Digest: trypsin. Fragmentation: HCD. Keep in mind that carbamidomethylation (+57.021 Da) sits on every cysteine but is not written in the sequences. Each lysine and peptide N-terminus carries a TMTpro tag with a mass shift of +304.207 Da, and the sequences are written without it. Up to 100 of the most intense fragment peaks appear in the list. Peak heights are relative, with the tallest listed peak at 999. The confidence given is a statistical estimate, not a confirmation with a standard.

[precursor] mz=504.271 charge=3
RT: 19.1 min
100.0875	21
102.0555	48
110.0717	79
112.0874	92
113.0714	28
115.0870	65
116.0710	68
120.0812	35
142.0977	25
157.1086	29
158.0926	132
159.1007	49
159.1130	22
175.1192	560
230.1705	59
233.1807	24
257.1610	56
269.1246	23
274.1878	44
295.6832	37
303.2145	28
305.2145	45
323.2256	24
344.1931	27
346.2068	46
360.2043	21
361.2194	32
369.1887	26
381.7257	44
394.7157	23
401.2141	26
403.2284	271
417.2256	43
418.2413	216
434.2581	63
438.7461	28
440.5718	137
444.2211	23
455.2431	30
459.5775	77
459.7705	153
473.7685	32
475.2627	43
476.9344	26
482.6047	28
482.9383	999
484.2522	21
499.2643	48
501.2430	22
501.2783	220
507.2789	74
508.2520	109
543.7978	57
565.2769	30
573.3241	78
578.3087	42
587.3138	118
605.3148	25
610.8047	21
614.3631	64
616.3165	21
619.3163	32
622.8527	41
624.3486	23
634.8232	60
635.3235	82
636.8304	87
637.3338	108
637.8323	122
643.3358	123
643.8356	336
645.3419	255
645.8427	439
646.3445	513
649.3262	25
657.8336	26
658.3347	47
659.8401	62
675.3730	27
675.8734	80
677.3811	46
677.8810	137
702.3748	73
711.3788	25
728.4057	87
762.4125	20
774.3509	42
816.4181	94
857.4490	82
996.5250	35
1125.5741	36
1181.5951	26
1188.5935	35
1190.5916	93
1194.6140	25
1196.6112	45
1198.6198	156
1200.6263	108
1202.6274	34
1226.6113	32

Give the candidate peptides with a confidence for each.
ERENLM[+15.9949]GSVR
ID confidence: 99%

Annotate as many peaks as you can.
102.0555 imm E | 112.0874 imm R-NH3 | 157.1086 y(1)-H2O | 158.0926 y(1)-NH3 | 175.1192 y(1) | 257.1610 y(2)-NH3 | 274.1878 y(2) | 295.6832 b(2) 2+ | 305.2145 tag ion | 344.1931 y(3)-NH3 | 360.2043 b(3) 2+ | 361.2194 y(3) | 401.2141 y(4)-NH3 | 417.2256 b(4) 2+ | 418.2413 y(4) | 434.2581 b(1) | 473.7685 b(5) 2+ | 482.9383 p-CH4SO 3+ | 501.2783 y(5)-CH4SO | 565.2769 y(5) | 610.8047 b(8)-NH3 2+ | 614.3631 y(6)-CH4SO | 619.3163 b(8) 2+ | 659.8401 b(9)-H2O 2+ | 702.3748 b(3)-NH3 | 728.4057 y(7)-CH4SO | 816.4181 b(4)-NH3 | 857.4490 y(8)-CH4SO

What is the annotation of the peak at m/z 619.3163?
The peak at m/z 619.3163 is the ion b(8) 2+, which here means the first 8 residues (ERENLMGS), charge 2+.